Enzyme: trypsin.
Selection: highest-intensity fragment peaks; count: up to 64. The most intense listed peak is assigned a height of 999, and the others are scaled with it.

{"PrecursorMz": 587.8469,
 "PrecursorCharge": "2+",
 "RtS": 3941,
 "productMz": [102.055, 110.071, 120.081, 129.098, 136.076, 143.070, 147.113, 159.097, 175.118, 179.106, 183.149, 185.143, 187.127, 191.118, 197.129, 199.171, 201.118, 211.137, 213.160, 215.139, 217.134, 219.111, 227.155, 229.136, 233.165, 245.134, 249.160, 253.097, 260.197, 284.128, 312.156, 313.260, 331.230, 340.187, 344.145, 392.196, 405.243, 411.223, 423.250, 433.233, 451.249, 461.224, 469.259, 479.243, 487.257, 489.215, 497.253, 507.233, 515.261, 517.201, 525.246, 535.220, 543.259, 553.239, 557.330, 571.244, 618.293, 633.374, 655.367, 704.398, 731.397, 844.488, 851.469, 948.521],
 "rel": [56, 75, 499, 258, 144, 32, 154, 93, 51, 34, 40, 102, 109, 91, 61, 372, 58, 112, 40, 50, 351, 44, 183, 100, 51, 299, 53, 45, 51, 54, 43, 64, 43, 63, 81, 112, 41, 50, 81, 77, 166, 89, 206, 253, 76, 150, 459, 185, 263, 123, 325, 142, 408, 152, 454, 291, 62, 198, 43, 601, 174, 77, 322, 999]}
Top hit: LLPFFPEIAK
Conf.: confident, 98%
Modified residues: none | Chemical formula: C60H91N11O13 | Bonds covered: 6 of 9 | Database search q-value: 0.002
Fragment assignments: 948.52 [y8], 704.40 [y6], 120.08 [imm(F)], 557.33 [y5], 851.47 [y7], 147.11 [y1], 392.20 [int(PFF)], 487.26 [int(FPEI)], 340.19 [int(PEI)], 618.29 [int(PFFPE)], 102.06 [imm(E)], 411.22 [int(PEIA)], 331.23 [y3]